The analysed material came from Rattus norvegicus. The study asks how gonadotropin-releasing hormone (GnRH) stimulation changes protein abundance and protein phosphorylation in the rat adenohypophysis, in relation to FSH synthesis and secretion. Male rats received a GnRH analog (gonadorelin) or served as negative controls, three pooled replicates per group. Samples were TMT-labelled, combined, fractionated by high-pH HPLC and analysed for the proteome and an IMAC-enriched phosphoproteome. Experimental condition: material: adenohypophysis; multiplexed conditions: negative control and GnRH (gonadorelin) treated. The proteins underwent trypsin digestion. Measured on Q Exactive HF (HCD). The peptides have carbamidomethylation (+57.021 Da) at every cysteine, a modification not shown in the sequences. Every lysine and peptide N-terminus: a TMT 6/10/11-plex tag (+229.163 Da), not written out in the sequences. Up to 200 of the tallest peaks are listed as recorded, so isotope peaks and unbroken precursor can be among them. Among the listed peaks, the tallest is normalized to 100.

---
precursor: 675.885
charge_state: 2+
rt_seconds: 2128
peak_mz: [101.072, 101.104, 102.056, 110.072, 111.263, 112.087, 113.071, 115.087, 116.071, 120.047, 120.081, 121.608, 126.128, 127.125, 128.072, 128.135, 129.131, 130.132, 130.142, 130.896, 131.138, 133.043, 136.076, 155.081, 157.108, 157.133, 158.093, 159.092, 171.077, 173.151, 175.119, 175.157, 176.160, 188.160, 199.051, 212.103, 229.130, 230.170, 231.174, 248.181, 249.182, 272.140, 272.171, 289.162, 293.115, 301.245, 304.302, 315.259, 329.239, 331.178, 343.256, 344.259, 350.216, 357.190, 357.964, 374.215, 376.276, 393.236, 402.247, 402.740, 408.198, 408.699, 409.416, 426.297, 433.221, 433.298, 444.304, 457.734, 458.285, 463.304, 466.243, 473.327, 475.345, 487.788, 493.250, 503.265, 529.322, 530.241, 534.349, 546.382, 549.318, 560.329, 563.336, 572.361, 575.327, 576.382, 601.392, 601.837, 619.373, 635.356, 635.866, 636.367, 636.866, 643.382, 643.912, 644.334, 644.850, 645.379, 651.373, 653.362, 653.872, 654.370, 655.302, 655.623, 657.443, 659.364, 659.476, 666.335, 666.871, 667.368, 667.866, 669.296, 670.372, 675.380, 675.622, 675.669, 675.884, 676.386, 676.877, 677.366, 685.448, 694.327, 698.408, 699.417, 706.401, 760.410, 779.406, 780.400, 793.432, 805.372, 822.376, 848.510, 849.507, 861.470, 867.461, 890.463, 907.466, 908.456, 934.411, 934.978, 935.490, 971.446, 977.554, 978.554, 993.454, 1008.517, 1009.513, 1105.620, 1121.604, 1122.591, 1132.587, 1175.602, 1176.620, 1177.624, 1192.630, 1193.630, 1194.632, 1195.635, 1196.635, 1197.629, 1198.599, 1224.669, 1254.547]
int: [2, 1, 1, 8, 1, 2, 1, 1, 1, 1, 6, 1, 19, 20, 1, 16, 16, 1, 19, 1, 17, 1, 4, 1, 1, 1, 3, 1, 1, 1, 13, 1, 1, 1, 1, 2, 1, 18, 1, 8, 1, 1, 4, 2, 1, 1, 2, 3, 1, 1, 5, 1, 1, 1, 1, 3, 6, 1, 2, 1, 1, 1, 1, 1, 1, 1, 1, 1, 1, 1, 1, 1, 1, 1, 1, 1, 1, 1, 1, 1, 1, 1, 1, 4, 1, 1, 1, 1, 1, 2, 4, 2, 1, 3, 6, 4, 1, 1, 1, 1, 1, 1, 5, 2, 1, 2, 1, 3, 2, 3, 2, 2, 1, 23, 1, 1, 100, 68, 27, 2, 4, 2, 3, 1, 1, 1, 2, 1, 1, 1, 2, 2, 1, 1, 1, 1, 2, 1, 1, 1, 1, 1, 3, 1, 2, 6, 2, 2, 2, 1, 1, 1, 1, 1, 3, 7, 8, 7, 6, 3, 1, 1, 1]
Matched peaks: Q immonium = 101.072; E immonium = 102.056; R-17 immonium = 112.087; reporter ion = 126.128; reporter ion = 127.125; reporter ion = 128.135; reporter ion = 129.131; reporter ion = 130.132; reporter ion = 130.142; reporter ion = 131.138; Y immonium = 136.076; y1-18 = 157.108; y1-17 = 158.093; y1 = 175.119; y2-17 = 229.130; whole tag = 230.170; whole tag M+1 = 231.174; a1 = 315.259; b1 = 343.256; b1 M+1 = 344.259; y3-17 = 357.190; y3 = 374.215; b2-18 = 426.297; b2 = 444.304; b3 = 572.361; precursor-17^2 = 667.368; precursor-17^2 M+1 = 667.866; precursor^2 = 675.884; precursor^2 M+1 = 676.386; b4 = 685.448; y6 = 779.406; b5 = 848.510; b5 M+1 = 849.507; y7 = 907.466; b6 = 977.554; b6 M+1 = 978.554; y8 = 1008.517; y8 M+1 = 1009.513; b7 = 1105.620
ID: LTQLYEQAR (confidence 99%)
PTMs: only the fixed ones
Molecular formula: C57[13C]4H100N15[15N]O18
Explained intensity: 59%
Cleavages seen: 8 of 8
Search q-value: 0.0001
Organism: Rattus norvegicus
Order taken from the database: none